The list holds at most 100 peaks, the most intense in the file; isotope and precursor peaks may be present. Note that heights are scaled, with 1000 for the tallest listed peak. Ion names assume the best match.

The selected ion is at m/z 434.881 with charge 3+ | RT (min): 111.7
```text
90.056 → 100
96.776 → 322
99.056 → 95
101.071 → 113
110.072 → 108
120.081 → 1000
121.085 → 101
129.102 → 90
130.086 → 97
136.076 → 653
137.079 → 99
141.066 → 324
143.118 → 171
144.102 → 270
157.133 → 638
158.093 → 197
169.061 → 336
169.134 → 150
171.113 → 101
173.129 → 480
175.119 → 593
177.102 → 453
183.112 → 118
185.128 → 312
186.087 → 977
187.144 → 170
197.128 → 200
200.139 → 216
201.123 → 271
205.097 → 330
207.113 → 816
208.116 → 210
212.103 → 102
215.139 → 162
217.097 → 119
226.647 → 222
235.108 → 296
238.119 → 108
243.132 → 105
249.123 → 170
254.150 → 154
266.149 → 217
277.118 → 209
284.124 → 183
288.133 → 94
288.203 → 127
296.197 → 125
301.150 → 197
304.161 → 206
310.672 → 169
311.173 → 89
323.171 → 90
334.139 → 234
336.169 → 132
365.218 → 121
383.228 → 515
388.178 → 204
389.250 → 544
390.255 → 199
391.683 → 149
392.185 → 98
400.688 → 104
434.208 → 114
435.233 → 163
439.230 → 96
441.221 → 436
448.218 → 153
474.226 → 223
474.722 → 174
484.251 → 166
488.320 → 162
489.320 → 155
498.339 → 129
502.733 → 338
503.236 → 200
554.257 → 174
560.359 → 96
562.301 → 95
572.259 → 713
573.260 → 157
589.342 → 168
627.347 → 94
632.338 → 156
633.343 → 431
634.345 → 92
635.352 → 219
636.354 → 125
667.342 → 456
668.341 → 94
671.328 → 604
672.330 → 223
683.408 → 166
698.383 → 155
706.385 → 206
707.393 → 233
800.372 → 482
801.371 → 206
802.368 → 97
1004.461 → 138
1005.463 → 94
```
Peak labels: Imm-H = 110.07; Imm-F = 120.08; Imm-F iso1 = 121.09; a2 = 158.09; b2-NH3 = 169.06; y1 = 175.12; b2 = 186.09; y2 = 304.16; internal GFE = 334.14; y5^2 = 336.17; y6-H2O^2 = 391.68; y6-H2O^2 iso1 = 392.19; y6^2 = 400.69; y3 = 441.22; y7^2 = 474.23; y7^2 iso1 = 474.72; y8^2 = 502.73; y8^2 iso1 = 503.24; y4-H2O = 554.26; y4 = 572.26; y4 iso1 = 573.26; y5 = 671.33; y5 iso1 = 672.33; y6 = 800.37; y6 iso1 = 801.37; y6 iso2 = 802.37; y8 = 1004.46; y8 iso1 = 1005.46
Proposed sequence: ANIGFEVMHER
Confidence: 99%
Calculated monoisotopic mass: 1301.6187 Da | Measured neutral mass: 1301.621 Da

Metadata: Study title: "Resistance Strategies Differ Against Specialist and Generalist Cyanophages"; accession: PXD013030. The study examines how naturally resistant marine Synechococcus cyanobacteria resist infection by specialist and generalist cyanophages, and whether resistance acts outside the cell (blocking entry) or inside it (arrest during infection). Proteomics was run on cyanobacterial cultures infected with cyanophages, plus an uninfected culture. Recorded for this sample: organism: Synechococcus; treatment: cyanophage infection. The digestion used trypsin. Instrument used: Q Exactive. Fragmentation used: HCD.